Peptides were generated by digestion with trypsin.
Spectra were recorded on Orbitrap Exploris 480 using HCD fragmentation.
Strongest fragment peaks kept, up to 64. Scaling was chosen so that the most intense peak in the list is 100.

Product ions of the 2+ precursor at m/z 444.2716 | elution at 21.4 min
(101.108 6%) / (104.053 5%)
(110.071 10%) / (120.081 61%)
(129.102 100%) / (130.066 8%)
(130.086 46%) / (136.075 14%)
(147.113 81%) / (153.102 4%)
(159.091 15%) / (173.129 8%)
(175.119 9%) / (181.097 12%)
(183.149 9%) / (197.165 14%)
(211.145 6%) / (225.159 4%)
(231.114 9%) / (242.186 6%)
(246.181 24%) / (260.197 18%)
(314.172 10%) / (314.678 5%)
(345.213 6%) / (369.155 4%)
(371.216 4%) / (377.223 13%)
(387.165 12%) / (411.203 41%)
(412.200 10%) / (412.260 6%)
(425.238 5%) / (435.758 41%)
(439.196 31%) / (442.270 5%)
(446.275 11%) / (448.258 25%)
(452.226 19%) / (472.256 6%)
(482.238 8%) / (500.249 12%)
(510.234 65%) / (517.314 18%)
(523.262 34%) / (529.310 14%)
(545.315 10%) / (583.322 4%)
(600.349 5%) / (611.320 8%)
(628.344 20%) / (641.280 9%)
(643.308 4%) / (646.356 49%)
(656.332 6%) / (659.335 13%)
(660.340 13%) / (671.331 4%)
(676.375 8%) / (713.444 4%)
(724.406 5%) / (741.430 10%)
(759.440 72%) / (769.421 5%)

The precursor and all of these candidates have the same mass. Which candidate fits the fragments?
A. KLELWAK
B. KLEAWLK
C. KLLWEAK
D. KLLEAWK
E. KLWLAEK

Chosen: B (KLEAWLK). Matched fragment ions of the b and y series: 7 for A, 12 for B, 6 for C, 6 for D and 6 for E.

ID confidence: firm, 99%
Annotated peaks: y1+ +K = 147.11, y2+ +L = 260.20, y3+ +W = 446.28, y4+ +A = 517.31, y5+ +E = 646.36, y6+ +L = 759.44, b2+ +KL = 242.19, b4+ +EA = 442.27, b5+ +W = 628.34, b5++ = 314.68, b6+ +L = 741.43, b6++ = 371.22, y1-H2O+ = 129.10, y1-NH3+ = 130.09, b2-NH3+ = 225.16, b4-NH3+ = 425.24, b5-NH3+ = 611.32, b6-NH3+ = 724.41, a1+ = 101.11, a5+ = 600.35, precursor-NH3++ = 435.76, internal LEA = 314.17, internal EAW-H2O = 369.16, internal EAW = 387.17, internal LEAW = 500.25, imm. W = 159.09